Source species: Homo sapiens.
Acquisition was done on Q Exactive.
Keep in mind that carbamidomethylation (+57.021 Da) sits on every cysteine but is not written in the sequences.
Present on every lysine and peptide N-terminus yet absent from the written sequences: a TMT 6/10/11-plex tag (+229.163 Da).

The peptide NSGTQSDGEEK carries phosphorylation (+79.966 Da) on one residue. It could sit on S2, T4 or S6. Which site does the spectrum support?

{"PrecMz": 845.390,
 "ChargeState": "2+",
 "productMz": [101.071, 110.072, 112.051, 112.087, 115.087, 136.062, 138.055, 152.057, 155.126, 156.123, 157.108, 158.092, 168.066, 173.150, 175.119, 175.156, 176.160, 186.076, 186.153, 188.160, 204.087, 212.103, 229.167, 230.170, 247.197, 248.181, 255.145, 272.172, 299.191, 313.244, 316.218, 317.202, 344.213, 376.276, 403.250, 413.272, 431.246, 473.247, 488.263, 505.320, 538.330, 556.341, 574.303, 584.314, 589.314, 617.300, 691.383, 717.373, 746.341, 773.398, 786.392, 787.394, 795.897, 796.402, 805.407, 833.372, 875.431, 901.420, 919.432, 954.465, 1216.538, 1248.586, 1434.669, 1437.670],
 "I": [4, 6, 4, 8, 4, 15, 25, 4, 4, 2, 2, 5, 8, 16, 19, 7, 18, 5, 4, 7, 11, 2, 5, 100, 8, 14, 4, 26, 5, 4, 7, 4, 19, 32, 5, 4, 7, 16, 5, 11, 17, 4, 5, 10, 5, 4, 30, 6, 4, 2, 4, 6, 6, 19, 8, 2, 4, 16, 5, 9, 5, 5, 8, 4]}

Ion(s) b4 at 589.314 and b5 at 717.373: match for S6, no match for T4. What is seen for b2 at 431.246, b3 at 488.263 and b5 at 717.373 fits S6 and does not fit S2. Assigned site S6: NSGTQS[+79.9663]DGEEK.

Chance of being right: 99%
Fragment assignments:
| m/z | ion |
|---|---|
| 101.071 | imm(Q) |
| 230.170 | tag ion |
| 316.218 | a1 |
| 344.213 | b1 |
| 376.276 | y1 |
| 403.250 | a2 |
| 431.246 | b2 |
| 488.263 | b3 |
| 505.320 | y2 |
| 589.314 | b4 |
| 691.383 | y4 |
| 717.373 | b5 |
| 786.392 | b6-H3PO4 |
| 796.402 | precursor-H3PO4^2 |
| 875.431 | y6-H3PO4 |
| 901.420 | b7-H3PO4 |
| 1216.538 | b10-H3PO4 |
| 1248.586 | y10-H3PO4 |